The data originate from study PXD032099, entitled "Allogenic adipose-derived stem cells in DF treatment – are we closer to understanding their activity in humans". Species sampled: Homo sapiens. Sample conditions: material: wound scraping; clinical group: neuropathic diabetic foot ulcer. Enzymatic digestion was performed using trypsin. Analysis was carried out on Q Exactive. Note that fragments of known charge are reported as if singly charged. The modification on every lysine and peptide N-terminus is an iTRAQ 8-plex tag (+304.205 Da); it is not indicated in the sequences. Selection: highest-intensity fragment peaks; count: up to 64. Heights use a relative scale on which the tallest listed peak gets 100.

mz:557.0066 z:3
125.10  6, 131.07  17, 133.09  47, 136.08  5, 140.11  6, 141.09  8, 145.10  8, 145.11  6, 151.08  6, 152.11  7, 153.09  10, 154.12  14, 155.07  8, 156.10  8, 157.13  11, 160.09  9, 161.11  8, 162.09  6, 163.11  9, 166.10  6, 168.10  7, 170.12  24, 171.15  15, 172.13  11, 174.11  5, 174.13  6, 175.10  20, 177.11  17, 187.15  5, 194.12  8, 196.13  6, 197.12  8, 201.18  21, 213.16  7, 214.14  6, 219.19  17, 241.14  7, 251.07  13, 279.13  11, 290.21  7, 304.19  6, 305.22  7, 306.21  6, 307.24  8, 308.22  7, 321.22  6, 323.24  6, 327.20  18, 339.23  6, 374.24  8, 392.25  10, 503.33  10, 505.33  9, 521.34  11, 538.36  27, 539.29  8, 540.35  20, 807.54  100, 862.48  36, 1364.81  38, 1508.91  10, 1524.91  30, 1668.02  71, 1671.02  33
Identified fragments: nothing assigned
Proposed peptides: unknown